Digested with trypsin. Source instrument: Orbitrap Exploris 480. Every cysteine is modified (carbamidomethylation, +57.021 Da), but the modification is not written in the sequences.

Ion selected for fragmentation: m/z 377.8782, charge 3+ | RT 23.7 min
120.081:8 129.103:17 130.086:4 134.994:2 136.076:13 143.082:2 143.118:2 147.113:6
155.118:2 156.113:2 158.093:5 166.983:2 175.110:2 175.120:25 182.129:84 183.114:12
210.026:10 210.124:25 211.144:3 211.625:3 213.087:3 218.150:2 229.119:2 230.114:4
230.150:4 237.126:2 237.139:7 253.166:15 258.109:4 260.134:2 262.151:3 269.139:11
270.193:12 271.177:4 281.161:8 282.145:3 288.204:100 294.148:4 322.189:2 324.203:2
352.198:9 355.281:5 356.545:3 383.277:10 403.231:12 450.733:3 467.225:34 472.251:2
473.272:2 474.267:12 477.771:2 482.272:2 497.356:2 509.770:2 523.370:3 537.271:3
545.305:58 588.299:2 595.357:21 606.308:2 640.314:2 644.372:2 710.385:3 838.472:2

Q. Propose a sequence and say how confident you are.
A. IRIPDDKM(ox)K - 99%

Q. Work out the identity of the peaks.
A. {"y1 +K": 147.113, "y2 +M(ox)": 294.148, "y3(2+) +K": 211.625, "y4 +D": 537.271, "y4(2+)": 269.139, "y8(2+)": 509.770, "b2 +IR": 270.193, "b3 +I": 383.277, "b5 +PD": 595.357, "b6 +D": 710.385, "b7 +K": 838.472, "y1-18": 129.103, "y1-17": 130.086, "y2-64": 230.150, "y4-64": 473.272, "y4-64(2+)": 237.139, "y4-18(2+)": 260.134, "y5-64": 588.299, "y8-64(2+)": 477.771, "b2-17": 253.166, "a3": 355.281, "precursor-64(3+)": 356.545}

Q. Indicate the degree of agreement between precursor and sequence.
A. Compared with the calculated m/z (377.8779), the error amounts to +0.9 ppm.